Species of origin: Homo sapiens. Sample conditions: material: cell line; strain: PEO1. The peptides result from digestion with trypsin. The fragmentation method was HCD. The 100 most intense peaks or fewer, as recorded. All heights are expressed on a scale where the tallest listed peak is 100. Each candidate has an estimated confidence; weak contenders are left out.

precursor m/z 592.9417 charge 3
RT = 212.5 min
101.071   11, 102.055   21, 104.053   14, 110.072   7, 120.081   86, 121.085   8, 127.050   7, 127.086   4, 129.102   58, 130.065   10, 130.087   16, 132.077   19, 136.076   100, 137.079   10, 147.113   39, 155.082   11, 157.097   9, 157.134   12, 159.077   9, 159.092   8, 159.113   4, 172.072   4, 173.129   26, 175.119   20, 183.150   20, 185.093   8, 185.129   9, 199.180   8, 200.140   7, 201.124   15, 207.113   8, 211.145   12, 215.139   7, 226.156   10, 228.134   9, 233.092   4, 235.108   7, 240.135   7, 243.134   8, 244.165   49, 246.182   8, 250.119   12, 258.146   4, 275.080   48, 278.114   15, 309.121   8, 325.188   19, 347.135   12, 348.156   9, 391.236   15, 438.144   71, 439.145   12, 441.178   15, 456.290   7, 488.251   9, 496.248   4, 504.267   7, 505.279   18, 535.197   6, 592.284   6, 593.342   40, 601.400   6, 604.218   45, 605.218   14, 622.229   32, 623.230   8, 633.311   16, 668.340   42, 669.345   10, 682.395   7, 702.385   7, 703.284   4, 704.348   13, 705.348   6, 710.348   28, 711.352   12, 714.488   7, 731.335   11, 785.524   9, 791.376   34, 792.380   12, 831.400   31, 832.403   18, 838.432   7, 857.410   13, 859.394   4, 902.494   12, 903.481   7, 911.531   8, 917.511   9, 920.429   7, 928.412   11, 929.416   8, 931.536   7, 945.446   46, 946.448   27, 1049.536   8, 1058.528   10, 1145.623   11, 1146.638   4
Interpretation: NC[+57.0215]YPSPLNYYNFPK, probability 0.90
Modified residues: carbamidomethylation on C2 | Mass error: +3.1 ppm | Share of listed intensity explained: 60% | From protein: Methionine aminopeptidase 1 (METAP1, P53582) | Position in protein: 178-191 | Order not fixed by the main ion series: N1-C2
Explained peaks: immonium Y at 136.076 | immonium F at 120.081 | b3 at 438.144 | y1-H2O at 129.102 | y2 at 244.165 | b2 at 275.080 | y7 at 945.446 | b5-H2O at 604.218 | y5 at 668.340 | y1 at 147.113 | b5 at 622.229 | y6 at 831.400 | y7+i at 946.448 | internal PL-CO at 183.150 | internal PLN at 325.188 | y6+i at 832.403 | y4 at 505.279 | y1-NH3 at 130.087 | y3 at 391.236 | internal NYY at 441.178 | internal NY at 278.114 | b5-H2O+i at 605.218 | internal NY-CO at 250.119 | internal PL at 211.145 | b3+i at 439.145 | immonium Y+i at 137.079 | y5+i at 669.345 | y8 at 1058.528 | y2-H2O at 226.156 | internal YPS at 348.156 | y4-NH3 at 488.251 | internal PS-CO at 157.097 | internal LN at 228.134 | internal PS at 185.093 | immonium F+i at 121.085 | b5+i at 623.230 | internal LN-CO at 200.140 | b4 at 535.197